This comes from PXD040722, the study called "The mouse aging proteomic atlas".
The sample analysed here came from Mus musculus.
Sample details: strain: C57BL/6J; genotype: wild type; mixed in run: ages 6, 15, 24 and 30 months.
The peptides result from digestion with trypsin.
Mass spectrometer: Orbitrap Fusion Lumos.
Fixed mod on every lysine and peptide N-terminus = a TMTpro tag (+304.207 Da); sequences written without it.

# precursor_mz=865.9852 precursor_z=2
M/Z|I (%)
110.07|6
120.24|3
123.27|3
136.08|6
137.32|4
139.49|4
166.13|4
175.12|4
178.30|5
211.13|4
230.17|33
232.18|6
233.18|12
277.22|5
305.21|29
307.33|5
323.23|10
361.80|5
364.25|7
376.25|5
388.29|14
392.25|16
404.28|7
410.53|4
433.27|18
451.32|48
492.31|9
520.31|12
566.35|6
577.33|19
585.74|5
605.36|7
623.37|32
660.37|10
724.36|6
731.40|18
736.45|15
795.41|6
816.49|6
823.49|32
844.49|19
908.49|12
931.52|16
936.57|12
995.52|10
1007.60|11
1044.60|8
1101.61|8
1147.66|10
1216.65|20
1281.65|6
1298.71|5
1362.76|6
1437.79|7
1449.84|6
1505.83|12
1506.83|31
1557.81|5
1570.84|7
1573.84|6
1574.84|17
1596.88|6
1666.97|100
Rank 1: SQGM(ox)ALSLGDK
Estimated confidence: 0.99
Modified residues: oxidation on M4; Calculated monoisotopic mass: 1729.9530 Da; Matched intensity: 49%; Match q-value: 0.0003; Taxon: Mus musculus
Assigned peaks: [(451.32, "y1"), (823.49, "y5"), (623.37, "y3"), (305.21, "intact tag"), (1216.65, "b10-CH4SO"), (844.49, "b6-CH4SO"), (577.33, "b3"), (731.40, "b5-CH4SO"), (392.25, "b1"), (931.52, "b7-CH4SO"), (736.45, "y4"), (520.31, "b2"), (908.49, "b6"), (936.57, "y6"), (1007.60, "y7"), (660.37, "b4-CH4SO"), (1147.66, "y9-CH4SO"), (995.52, "b7"), (492.31, "a2"), (1044.60, "b8-CH4SO"), (605.36, "y3-H2O"), (364.25, "a1"), (795.41, "b5"), (566.35, "y2"), (724.36, "b4")]